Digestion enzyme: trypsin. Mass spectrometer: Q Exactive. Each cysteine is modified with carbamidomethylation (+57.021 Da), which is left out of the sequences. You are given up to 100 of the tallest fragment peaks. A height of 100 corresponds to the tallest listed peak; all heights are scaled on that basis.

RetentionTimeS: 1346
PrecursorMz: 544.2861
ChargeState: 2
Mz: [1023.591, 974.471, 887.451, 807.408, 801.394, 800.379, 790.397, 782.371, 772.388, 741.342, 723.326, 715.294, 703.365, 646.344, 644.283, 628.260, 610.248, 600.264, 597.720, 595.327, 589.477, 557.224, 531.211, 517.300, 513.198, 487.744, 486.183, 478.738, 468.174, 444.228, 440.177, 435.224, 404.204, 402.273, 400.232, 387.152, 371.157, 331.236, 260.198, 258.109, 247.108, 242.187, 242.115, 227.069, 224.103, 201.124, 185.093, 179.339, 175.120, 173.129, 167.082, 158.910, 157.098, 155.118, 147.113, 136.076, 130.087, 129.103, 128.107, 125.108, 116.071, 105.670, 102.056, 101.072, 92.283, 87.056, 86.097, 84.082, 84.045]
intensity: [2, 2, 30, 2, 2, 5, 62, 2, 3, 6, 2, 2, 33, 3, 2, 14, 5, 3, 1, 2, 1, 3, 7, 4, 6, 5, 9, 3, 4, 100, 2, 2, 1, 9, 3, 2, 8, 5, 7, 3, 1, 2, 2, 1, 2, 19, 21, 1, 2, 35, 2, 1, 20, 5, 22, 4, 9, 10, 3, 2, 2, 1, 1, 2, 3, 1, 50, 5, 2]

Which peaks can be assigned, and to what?
ion	m/z
y1 +K	147.113
y2 +I	260.198
y3 +A	331.236
y4 +A	402.273
y5 +D	517.300
y6 +E	646.344
y7 +G	703.365
y8 +S	790.397
y9 +P	887.451
y9^2	444.228
y10^2 +S	487.744
b2 +LS	201.124
y1-H2O	129.103
y1-NH3	130.087
y2-H2O	242.187
y8-H2O	772.388
y9-H2O^2	435.224
y10-H2O^2	478.738
a2	173.129
int SP-CO	157.098
int SP-H2O	167.082
int SP	185.093
int PSG-H2O	224.103
int PSG	242.115
int DAA	258.109
int PSGE	371.157
int EDAA	387.152
int PSGED	486.183
int PSGEDA	557.224
immonium E-H2O	84.045
immonium K-NH3	84.082
immonium L/I	86.097
immonium E	102.056

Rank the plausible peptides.
1) LSPSGEDAAIK 99%

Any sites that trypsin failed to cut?
No.